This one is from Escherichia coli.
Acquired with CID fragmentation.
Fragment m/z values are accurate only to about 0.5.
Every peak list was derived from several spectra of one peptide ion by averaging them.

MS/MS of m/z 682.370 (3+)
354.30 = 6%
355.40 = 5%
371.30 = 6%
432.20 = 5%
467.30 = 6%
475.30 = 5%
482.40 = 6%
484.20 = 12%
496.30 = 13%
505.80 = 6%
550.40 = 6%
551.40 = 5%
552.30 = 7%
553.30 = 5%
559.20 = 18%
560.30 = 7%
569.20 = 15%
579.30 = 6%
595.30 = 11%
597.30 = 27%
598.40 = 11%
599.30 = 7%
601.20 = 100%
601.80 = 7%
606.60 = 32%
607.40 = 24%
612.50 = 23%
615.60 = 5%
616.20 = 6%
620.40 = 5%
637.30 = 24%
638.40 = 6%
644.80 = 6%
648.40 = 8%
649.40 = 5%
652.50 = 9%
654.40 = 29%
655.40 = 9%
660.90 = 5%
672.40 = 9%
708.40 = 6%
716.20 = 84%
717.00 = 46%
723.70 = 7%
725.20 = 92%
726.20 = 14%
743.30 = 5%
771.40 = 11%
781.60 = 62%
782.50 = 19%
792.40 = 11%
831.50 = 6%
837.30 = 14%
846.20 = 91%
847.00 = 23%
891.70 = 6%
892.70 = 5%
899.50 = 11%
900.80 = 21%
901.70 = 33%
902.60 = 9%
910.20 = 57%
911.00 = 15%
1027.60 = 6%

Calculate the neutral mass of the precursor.
It is 2044.088 Da, since (m/z − 1.00728) × 3 gives that value.

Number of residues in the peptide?
Peptide length = 17 residues.

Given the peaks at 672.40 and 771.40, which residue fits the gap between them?
Spacing 99.00 -> valine (V), residue mass 99.07.

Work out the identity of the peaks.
{"y4": 559.20, "y5 +I": 672.40, "y6 +V": 771.40, "y7 +Q": 899.50, "y8 +Q": 1027.60, "y10^2 +PV": 612.50, "y11^2 +P": 660.90, "y13^2 +LQ": 781.60, "y14^2 +E": 846.20, "y15^2 +Q": 910.20, "b4": 484.20, "b5 +L": 597.30, "b5-H2O": 579.30, "b6-NH3": 708.40, "y12^2 or b6": 725.20, "y4 13C": 560.30, "b5 13C": 598.40}

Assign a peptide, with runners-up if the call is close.
LLQELQPPVQQVISHC[Carbamidomethyl]R
Match confidence: confident, 99%

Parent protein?
Regulator of RpoS (rssB, P0AEV1), residues 156 to 172.